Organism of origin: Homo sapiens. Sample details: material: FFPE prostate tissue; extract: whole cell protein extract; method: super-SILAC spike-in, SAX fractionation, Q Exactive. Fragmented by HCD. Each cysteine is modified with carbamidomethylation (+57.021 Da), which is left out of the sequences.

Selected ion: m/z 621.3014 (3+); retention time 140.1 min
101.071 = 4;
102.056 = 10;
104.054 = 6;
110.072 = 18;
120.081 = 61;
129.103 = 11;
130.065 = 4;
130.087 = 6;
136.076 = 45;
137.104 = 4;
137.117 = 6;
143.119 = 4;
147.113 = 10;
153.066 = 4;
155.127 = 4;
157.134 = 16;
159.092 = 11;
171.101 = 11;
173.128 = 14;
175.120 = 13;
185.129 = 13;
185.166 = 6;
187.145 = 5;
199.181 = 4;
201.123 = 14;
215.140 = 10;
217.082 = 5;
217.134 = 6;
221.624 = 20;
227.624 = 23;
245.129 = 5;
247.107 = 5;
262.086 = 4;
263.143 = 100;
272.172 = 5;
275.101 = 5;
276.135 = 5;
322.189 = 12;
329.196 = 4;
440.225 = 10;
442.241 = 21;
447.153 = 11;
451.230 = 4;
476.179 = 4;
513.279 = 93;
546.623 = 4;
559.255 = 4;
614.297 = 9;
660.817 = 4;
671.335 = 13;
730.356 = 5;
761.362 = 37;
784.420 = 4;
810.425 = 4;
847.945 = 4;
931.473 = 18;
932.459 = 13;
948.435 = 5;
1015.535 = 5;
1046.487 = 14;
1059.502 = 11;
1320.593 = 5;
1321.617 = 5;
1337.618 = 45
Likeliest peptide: (+42.01)-ATGPRQYDGIFYEFR, probability 0.99
Chemical formula: C86H120N22O25; Monoisotopic mass: 1860.8795 Da; Backbone bonds with an ion: 8 of 14; Observed mass: 1860.882 Da; Residues the ladder does not order: A1-R5, Q6-Y7, G9-I10
Ion assignments:
101.071 = 4 "imm Q";
102.056 = 10 "imm E";
104.054 = 6 "?";
110.072 = 18 "?";
120.081 = 61 "imm F";
129.103 = 11 "?";
130.065 = 4 "?";
130.087 = 6 "?";
136.076 = 45 "imm Y";
137.104 = 4 "?";
137.117 = 6 "?";
143.119 = 4 "?";
147.113 = 10 "?";
153.066 = 4 "?";
155.127 = 4 "?";
157.134 = 16 "?";
159.092 = 11 "?";
171.101 = 11 "?";
173.128 = 14 "?";
175.120 = 13 "y1";
185.129 = 13 "?";
185.166 = 6 "?";
187.145 = 5 "?";
199.181 = 4 "?";
201.123 = 14 "?";
215.140 = 10 "?";
217.082 = 5 "?";
217.134 = 6 "?";
221.624 = 20 "?";
227.624 = 23 "?";
245.129 = 5 "?";
247.107 = 5 "?";
262.086 = 4 "?";
263.143 = 100 "b5++";
272.172 = 5 "?";
275.101 = 5 "?";
276.135 = 5 "?";
322.189 = 12 "y2";
329.196 = 4 "?";
440.225 = 10 "?";
442.241 = 21 "?";
447.153 = 11 "?";
451.230 = 4 "y3";
476.179 = 4 "?";
513.279 = 93 "?";
546.623 = 4 "?";
559.255 = 4 "?";
614.297 = 9 "y4";
660.817 = 4 "?";
671.335 = 13 "?";
730.356 = 5 "?";
761.362 = 37 "y5";
784.420 = 4 "?";
810.425 = 4 "?";
847.945 = 4 "?";
931.473 = 18 "y7";
932.459 = 13 "?";
948.435 = 5 "?";
1015.535 = 5 "?";
1046.487 = 14 "y8";
1059.502 = 11 "?";
1320.593 = 5 "y10-NH3";
1321.617 = 5 "?";
1337.618 = 45 "y10"